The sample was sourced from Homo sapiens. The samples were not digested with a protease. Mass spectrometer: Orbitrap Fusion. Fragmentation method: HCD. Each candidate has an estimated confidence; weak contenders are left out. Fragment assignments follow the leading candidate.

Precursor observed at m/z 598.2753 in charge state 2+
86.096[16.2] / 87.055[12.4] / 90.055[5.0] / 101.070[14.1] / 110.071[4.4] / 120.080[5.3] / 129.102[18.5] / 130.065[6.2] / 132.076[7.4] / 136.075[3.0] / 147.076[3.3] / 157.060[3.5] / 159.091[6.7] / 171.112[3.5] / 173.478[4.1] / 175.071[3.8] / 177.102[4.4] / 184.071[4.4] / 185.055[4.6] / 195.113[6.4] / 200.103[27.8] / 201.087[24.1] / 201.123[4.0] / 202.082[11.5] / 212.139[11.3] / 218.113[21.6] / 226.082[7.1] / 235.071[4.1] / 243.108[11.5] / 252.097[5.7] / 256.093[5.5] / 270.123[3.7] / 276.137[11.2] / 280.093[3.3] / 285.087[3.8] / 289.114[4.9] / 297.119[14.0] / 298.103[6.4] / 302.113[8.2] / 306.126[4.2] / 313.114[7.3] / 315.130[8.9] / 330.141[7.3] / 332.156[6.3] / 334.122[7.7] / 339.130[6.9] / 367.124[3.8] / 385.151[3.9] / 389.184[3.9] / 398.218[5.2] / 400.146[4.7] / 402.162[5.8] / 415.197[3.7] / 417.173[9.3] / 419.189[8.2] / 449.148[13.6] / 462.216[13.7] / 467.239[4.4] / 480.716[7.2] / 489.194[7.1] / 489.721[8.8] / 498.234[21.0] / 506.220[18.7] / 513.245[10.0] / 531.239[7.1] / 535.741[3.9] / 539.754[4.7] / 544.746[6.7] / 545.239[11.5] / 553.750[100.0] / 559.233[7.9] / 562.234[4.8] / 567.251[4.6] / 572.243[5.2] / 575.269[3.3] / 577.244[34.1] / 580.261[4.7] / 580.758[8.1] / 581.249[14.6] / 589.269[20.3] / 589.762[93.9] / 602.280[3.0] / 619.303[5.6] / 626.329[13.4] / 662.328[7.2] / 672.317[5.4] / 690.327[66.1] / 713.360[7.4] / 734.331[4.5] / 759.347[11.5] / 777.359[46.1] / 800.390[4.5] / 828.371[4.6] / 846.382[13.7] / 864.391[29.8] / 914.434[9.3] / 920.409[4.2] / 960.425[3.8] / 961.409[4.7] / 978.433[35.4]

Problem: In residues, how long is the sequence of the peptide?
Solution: 10 residues.

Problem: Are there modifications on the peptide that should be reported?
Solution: Yes. On the peptide: oxidation on M2.

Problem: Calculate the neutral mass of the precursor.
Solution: 1194.536 Da, the result of (m/z minus 1.00728) times 2.

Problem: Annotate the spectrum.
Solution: y1+ (90.055); y2+ (218.113); y3+ (332.156); y4+ (419.189); y5+ (506.220); y6+ (619.303); y7+ (734.331); y8+ (920.409); b2+ (276.137); b3+ (462.216); b4+ (577.244); b5+ (690.327); b6+ (777.359); b6++ (389.184); b7+ (864.391); b8+ (978.433); b8++ (489.721); b9++ (553.750); y2-H2O+ (200.103); y2-NH3+ (201.087); y3-NH3+ (315.130); y4-NH3+ (402.162); y5-NH3+ (489.194); y6-NH3+ (602.280); b2-CH4SO+ (212.139); b3-CH4SO+ (398.218); b4-CH4SO+ (513.245); b4-H2O+ (559.233); b5-CH4SO+ (626.329); b5-H2O+ (672.317); b6-CH4SO+ (713.360); b6-H2O+ (759.347); b7-CH4SO+ (800.390); b7-H2O+ (846.382); b8-CH4SO+ (914.434); b8-H2O+ (960.425); b8-NH3+ (961.409); b8-H2O++ (480.716); b9-H2O++ (544.746); b9-NH3++ (545.239); a5+ (662.328); precursor-H2O++ (589.269); precursor-NH3++ (589.762); SS-CO internal (147.076); SS-H2O internal (157.060); SS internal (175.071); SN-H2O internal (184.071); LS internal (201.123); SN internal (202.082); NQ internal (243.108); SSN internal (289.114); WD internal (302.113); M(ox)W-CO internal (306.126); SNQ internal (330.141); M(ox)W internal (334.122); WDL internal (415.197); SSNQ internal (417.173); M(ox)WD internal (449.148); M(ox)WDL internal (562.234); immonium L/I (86.096); immonium N (87.055); immonium Q (101.070); immonium W (159.091)

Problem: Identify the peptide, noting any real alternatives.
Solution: KM(ox)WDLSSNQA
ID confidence: 99%

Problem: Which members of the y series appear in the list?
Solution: y1, y2, y3, y4, y5, y6, y7 and y8.

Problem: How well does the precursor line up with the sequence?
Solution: The computed m/z is 598.2742; the error is therefore +1.8 ppm.

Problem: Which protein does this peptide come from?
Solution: mRNA export factor RAE1 (RAE1, P78406), residues 111 to 120.

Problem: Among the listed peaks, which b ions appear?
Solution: b2, b3, b4, b5, b6, b7, b8 and b9.